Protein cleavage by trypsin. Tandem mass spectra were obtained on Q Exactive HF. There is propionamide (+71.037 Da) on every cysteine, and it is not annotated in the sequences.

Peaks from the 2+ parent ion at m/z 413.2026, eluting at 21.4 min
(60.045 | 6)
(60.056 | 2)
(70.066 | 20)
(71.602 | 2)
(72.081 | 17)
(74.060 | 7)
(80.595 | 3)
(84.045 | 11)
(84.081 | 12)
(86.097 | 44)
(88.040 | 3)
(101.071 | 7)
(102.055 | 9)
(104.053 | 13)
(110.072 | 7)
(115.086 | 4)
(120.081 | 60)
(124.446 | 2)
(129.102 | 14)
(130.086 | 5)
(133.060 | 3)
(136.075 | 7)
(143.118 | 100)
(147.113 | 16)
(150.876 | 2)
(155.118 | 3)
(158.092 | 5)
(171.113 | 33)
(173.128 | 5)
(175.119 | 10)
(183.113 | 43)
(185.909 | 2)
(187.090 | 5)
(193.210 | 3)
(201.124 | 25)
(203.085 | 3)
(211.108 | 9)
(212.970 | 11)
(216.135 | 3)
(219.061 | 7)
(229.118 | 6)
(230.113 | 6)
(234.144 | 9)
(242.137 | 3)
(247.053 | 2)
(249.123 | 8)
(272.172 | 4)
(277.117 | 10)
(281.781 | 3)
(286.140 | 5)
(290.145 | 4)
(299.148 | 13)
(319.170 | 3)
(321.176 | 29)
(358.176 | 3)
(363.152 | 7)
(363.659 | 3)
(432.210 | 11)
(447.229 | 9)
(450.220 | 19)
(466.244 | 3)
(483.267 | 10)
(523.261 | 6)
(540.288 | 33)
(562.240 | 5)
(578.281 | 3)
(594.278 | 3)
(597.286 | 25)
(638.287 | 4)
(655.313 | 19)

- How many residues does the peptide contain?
  Residues: 7.

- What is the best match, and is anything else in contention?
  EVFESSK [0.99]

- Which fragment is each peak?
  147.113 is y1 +K, 234.144 is y2 +S, 321.176 is y3 +S, 450.220 is y4 +E, 597.286 is y5 +F, 299.148 is y5^2, 229.118 is b2 +EV, 129.102 is y1-18, 130.086 is y1-17, 216.135 is y2-18, 432.210 is y4-18, 290.145 is y5-18^2, 211.108 is b2-18, 358.176 is b3-18, 102.055 is a1, 201.124 is a2, 60.045 is Imm-S, 72.081 is Imm-V, 84.045 is Imm-E-18, 84.081 is Imm-K-17, 120.081 is Imm-F

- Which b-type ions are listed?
  b2.

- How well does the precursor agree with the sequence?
  The expected m/z is 413.2031, making the error -1.2 ppm.